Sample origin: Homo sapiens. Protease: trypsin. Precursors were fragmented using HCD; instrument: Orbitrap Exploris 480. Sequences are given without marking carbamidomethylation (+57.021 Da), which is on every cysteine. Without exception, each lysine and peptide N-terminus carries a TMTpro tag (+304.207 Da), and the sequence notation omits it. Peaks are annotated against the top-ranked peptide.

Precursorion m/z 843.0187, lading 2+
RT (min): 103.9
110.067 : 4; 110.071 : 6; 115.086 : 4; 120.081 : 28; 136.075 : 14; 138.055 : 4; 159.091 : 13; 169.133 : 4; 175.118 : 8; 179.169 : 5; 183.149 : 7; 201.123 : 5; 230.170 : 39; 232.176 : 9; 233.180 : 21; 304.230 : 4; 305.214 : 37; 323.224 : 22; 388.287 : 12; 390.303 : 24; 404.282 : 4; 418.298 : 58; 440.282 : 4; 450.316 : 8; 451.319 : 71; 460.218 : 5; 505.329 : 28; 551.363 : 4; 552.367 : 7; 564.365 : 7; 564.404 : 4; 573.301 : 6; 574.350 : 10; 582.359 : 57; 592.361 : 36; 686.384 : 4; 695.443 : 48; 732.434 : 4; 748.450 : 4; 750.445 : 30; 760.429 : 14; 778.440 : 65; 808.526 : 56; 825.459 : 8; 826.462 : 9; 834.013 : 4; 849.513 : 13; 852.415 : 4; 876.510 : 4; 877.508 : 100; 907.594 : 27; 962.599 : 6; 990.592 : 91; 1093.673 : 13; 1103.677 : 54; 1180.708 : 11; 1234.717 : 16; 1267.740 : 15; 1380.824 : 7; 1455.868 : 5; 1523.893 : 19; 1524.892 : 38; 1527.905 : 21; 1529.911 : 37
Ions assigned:
451.32  y1
582.36  y2
695.44  y3
808.53  y4
907.59  y5
1093.67  y6
1180.71  y7
1267.74  y8
418.30  b1
505.33  b2
592.36  b3
778.44  b4
877.51  b5
990.59  b6
1103.68  b7
1234.72  b8
574.35  b3-H2O
760.43  b4-H2O
390.30  a1
564.37  a3
750.45  a4
849.51  a5
962.60  a6
834.01  prec-H2O++
460.22  int SSWV
159.09  imm. W
305.21  whole tag
Top hit: LSSWVLLMK (99%)
Modified residues: only the fixed ones; Molecular formula: C67[13C]14H135N13[15N]4O18S; Theoretical neutral mass: 1684.0243 Da; Precursor mass error: -0.9 ppm; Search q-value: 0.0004; Source protein: Alpha-1-antitrypsin (SERPINA1, P01009); Residues: 259-267; Taxon: Homo sapiens; Measured neutral mass: 1684.023 Da